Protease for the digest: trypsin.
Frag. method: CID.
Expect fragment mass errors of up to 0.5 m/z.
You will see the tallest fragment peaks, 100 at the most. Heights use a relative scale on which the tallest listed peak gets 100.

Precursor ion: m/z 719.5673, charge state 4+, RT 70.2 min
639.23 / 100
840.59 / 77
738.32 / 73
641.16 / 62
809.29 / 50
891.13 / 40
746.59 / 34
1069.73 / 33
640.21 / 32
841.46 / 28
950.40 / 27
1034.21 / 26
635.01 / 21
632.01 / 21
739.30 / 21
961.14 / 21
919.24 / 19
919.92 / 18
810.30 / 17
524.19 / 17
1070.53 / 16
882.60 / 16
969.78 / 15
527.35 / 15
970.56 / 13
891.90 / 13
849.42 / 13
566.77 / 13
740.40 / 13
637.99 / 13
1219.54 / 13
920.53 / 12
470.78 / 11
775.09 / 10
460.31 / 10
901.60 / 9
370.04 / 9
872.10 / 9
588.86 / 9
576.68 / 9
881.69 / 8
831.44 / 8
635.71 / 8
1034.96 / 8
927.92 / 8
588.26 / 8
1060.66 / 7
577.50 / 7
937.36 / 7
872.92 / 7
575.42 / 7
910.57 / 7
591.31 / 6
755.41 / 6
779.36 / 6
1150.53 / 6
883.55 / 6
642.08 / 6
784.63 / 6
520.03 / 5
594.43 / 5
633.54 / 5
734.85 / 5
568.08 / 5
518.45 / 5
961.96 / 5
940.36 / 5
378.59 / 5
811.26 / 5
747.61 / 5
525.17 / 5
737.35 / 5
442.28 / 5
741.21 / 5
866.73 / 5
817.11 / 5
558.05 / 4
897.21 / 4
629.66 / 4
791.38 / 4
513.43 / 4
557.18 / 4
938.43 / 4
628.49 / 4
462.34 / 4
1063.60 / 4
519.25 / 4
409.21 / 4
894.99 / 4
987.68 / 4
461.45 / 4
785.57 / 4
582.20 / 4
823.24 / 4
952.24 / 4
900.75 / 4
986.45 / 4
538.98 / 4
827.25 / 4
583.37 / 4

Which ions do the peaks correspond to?
  409.21 y3
  470.78 b8^2
  524.19 y4
  525.17 y4 M+1
  527.35 b9^2
  576.68 b10^2
  639.23 y5
  640.21 y5 M+1
  738.32 y6
  739.30 y6 M+1
  746.59 b13^2 or b21^3
  755.41 b6
  775.09 b14^2
  809.29 y7
  810.30 y7 M+1
  831.44 b15-H2O^2
  840.59 b15^2
  891.13 b16^2
  919.24 b17^2 or y8-H2O
  937.36 y8
  938.43 y8 M+1
  940.36 b8
  961.14 b18-H2O^2
  969.78 b18^2
  1034.21 b19^2
  1069.73 b20^2

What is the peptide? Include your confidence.
M(+15.99)HNEQVQGLVSHDGMTGTQAVDDM(+15.99)SR
Confidence: 0.98
Next best: none